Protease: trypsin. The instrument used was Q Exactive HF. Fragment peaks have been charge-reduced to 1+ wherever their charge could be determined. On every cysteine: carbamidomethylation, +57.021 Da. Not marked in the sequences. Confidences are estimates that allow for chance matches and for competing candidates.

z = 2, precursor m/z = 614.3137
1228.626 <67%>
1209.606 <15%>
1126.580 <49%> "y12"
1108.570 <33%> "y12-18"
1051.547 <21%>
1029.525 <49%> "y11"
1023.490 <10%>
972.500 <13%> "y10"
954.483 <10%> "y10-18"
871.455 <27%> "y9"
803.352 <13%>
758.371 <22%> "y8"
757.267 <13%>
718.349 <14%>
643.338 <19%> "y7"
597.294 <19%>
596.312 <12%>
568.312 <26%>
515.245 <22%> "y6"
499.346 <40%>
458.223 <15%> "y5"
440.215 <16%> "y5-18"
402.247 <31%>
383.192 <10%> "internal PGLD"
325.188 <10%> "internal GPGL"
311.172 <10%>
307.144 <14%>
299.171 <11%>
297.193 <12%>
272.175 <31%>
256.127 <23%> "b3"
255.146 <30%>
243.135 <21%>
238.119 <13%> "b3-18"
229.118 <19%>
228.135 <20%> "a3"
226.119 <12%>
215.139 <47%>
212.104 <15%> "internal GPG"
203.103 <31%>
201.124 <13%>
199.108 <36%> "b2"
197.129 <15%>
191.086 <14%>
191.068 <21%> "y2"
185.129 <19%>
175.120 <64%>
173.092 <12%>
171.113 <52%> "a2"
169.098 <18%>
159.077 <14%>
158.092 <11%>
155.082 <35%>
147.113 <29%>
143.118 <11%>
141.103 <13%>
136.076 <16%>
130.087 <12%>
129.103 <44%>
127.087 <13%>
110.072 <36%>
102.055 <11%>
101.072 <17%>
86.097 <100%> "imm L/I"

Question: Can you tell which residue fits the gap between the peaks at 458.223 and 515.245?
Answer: Gap of 57.022 observed, consistent with residue mass 57.021 for glycine (G).

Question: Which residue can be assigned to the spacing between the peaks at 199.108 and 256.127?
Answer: A difference of 57.019 is observed; it matches glycine (G), residue mass 57.021.

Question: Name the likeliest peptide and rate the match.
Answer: {"TPGTLDKGPGLDG": "near certain, 99%"}